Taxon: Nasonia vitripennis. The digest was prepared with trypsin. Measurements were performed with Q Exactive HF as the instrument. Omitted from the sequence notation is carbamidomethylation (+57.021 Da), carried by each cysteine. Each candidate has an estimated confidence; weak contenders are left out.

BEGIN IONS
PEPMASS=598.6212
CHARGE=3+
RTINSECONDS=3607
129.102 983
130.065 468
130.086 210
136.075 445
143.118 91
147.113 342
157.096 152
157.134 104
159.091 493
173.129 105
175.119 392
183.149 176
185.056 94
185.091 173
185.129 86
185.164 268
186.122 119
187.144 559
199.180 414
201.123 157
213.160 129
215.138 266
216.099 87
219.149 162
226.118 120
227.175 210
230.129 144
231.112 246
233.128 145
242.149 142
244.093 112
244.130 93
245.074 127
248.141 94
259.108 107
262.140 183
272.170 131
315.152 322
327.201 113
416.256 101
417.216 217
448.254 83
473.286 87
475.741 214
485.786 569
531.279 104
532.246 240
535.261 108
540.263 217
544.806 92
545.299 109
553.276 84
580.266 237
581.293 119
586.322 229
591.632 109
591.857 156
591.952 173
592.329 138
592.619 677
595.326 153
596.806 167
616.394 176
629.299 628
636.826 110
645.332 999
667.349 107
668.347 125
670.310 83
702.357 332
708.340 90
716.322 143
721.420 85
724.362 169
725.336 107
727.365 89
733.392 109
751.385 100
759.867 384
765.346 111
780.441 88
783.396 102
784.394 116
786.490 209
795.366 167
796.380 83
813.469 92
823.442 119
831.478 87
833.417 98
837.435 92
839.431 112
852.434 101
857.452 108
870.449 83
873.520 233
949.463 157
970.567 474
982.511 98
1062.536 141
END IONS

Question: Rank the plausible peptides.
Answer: QFDNPLETFRENQR
Estimated probability: 99%

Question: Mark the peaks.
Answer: 175.119: y1; 248.141: a2; 259.108: b2-NH3; 417.216: y3; 475.741: y7 2+; 540.263: y8 2+; 592.619: parent-H2O 3+; 596.806: y9 2+; 636.826: y10-NH3 2+; 645.332: y10 2+; 702.357: y5; 759.867: y12 2+

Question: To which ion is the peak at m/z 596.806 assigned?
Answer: The ion at m/z 596.806 is y9 2+, corresponding to the last 9 residues (LETFRENQR), charge 2+.

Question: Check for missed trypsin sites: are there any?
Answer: The count is 1, after R10.